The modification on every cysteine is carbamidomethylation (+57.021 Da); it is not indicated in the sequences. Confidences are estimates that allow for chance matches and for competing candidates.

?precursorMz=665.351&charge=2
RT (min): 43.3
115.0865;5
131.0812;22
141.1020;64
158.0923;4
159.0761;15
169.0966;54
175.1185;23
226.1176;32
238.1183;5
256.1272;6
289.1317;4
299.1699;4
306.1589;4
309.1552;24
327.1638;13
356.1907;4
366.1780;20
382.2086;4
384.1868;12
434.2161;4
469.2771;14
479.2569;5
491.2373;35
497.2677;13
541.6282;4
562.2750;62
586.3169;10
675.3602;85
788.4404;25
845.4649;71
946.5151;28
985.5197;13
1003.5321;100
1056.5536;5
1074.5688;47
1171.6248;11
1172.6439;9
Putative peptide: SAPAGTGIIAGGAMR, 99%
Modified residues: none; Calculated monoisotopic mass: 1328.6871 Da; Intensity explained: 95%; Bond coverage: 12 of 14; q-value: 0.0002; Source protein: Small ribosomal subunit protein uS5 (rpsE, A0A1I7NCP8); Residues: 108-122; Measured neutral mass: 1328.687 Da
Peak identities:
- 1003.53: y(11)
- 675.36: y(7)
- 845.46: y(9)
- 141.10: internal-AP-CO
- 562.28: y(6)
- 169.10: internal-AP
- 1074.57: y(12)
- 491.24: y(5)
- 226.12: internal-PAG
- 946.52: y(10)
- 788.44: y(8)
- 309.16: b(4)-H2O
- 175.12: y(1)
- 131.08: a(2)
- 366.18: b(5)-H2O
- 159.08: b(2)
- 497.27: internal-PAGTGI
- 327.16: b(4)
- 985.52: y(11)-H2O
- 384.19: b(5)
- 1171.62: y(13)
- 586.32: y(13)++
- 256.13: b(3)
- 1056.55: y(12)-H2O
- 238.12: b(3)-H2O
- 306.16: y(2)
- 356.19: a(5)
- 434.22: y(4)
- 289.13: y(2)-NH3
- 299.17: a(4)
- 158.09: y(1)-NH3

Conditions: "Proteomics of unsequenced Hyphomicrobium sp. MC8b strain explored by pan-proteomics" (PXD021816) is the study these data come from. Taxonomy: Hyphomicrobium sp. MC8b. The sample: strain: MC8b; material: cells; medium: mineral minimal medium; time: exponential phase; genome: PRJEB40967. The proteins were cleaved with trypsin. The instrument was Q Exactive HF.